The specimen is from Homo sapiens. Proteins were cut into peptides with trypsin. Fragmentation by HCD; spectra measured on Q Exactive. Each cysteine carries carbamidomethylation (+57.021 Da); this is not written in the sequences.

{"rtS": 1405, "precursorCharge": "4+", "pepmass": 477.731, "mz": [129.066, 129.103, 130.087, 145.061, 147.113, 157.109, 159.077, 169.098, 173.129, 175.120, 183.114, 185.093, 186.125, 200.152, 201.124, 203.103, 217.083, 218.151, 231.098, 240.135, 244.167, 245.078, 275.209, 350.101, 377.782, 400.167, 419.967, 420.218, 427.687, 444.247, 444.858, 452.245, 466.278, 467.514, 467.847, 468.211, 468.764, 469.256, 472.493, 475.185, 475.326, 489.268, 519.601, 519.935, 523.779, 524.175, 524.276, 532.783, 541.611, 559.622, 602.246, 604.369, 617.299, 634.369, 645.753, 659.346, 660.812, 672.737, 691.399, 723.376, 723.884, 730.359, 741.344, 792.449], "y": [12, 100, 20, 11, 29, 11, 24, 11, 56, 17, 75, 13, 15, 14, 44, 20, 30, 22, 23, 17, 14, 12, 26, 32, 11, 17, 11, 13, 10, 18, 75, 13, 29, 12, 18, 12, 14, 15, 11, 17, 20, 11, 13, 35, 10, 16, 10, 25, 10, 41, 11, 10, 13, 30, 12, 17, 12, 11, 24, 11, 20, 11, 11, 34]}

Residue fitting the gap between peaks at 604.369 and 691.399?
gap=87.030; residue=serine (S); residue mass=87.032

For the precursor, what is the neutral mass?
Using (m/z − 1.00728) × 4, the mass is 1906.895 Da.

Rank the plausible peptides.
{"DEKNDNGASGQTSESIKK": "near certain"}

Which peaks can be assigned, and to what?
y1-H2O	129.103
y1-NH3	130.087
y1	147.113
a2	217.083
b2	245.078
y2	275.209
y8-NH3++	452.245
y4	475.326
y9++	489.268
y10-H2O++	523.779
y10-NH3++	524.276
y10++	532.783
b5	602.246
y5	604.369
y6	691.399
y7	792.449

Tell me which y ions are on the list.
y1, y2, y4, y5, y6, y7, y9 and y10.

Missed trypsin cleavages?
2, namely after K3 and K17.

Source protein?
SAFB-like transcription modulator (SLTM, Q9NWH9), residues 525 to 542.